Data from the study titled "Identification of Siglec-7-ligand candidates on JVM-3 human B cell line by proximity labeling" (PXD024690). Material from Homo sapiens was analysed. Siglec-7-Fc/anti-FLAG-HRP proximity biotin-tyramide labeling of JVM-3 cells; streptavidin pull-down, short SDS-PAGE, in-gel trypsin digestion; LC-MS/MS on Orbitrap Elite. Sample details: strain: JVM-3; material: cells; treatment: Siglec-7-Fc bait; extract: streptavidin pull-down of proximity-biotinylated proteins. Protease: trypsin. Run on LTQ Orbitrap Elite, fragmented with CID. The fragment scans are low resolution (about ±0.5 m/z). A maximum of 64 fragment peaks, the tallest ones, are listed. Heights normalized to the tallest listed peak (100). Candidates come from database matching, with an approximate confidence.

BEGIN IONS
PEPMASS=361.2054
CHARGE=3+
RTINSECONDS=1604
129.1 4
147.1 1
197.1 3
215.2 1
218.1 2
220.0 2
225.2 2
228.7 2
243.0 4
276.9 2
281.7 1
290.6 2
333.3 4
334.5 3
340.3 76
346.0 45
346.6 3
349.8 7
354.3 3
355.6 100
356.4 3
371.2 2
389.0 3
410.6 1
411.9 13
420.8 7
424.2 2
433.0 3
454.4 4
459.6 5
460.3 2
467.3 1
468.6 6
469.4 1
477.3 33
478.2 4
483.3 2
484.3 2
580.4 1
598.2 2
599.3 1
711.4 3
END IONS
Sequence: KIEIS(+27.99)QHAK
Certainty: 0.90
Formula: C47H80N14O15 | Monoisotopic mass: 1080.5928 Da | Precursor error: +1.5 ppm | Intensity explained: 20% | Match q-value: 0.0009 | Species: Homo sapiens | Observed mass: 1080.594 Da | Residues the ladder does not order: S5-H7, A8-K9
Fragment assignments: {"y2": 218.1, "y5": 598.2, "y6": 711.4, "y7(2+)": 420.8, "y8(2+)": 477.3, "b3": 371.2, "b4": 484.3, "b7(2+)": 433.0, "y1-H2O": 129.1, "y7-H2O(2+)": 411.9}